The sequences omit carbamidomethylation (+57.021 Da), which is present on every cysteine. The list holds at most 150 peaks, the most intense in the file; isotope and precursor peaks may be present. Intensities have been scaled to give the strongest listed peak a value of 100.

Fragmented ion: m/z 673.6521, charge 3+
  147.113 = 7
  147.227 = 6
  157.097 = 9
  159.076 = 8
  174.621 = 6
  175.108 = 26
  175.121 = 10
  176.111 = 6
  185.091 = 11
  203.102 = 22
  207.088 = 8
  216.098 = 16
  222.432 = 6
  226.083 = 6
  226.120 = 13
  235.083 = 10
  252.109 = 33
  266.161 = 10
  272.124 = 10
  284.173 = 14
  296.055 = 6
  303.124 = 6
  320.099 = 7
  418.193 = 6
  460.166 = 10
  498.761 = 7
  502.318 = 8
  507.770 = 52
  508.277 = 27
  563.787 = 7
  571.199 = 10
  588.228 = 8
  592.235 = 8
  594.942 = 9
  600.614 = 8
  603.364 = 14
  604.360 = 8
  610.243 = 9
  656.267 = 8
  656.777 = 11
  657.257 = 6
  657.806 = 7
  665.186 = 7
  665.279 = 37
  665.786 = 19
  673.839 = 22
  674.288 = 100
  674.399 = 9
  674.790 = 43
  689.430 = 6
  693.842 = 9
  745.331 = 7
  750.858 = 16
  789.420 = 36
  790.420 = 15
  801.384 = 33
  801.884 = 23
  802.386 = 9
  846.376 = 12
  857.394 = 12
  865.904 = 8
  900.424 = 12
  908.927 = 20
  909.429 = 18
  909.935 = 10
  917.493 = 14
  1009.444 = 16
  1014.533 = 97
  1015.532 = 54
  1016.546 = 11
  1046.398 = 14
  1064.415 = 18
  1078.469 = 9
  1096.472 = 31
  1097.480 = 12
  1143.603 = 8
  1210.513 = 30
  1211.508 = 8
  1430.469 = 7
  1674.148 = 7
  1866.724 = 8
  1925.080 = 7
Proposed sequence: TTSQTDNEQPQGETAQKR
Probability: 99%
Modifications: none
Elemental formula: C79H131N27O35
Calculated monoisotopic mass: 2017.9301 Da
Share of listed intensity explained: 43%
Bond coverage: 9 of 17
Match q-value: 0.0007
Protein: LD30155p (lost, Q9VN21)
Location: 312-329
Species: Drosophila melanogaster
Measured neutral mass: 2017.934 Da
Stretches of unproven order: S3-Q4, D6-Q9, G12-E13, A15-K17
Peak labels: 175.121 (y1); 502.318 (y4); 603.364 (y5); 789.420 (y7); 917.493 (y8); 1014.533 (y9); 507.770 (y9 2+); 750.858 (y13 2+); 801.384 (y14 2+); 908.927 (y16 2+); 203.102 (b2); 418.193 (b4); 498.761 (y9-H2O 2+); 900.424 (y16-NH3 2+); 185.091 (b2-H2O); 272.124 (b3-H2O); 175.108 (a2); 216.098 (int(SQ)); 226.120 (int(QP)); 460.166 (int(TDNE)); 176.111 (a2 M+1); 790.420 (y7 M+1); 801.884 (y14 2+ M+1); 802.386 (y14 2+ M+2); 909.429 (y16 2+ M+1); 909.935 (y16 2+ M+2); 1015.532 (y9 M+1)
Probable co-eluting peptide: HNSYTCEATHK/2 at m/z 674.29, with 147.113 (y1); 252.109 (b2); 284.173 (y2); 745.331 (y6); 846.376 (y7); 1009.444 (y8); 1064.415 (b9); 1096.472 (y9); 1210.513 (y10)

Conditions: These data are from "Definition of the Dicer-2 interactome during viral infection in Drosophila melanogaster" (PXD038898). Sample from Drosophila melanogaster. Recorded for this sample: material: whole adult flies; extract: anti-GFP immunoprecipitate. The digesting enzyme was trypsin. The instrument used was Q Exactive.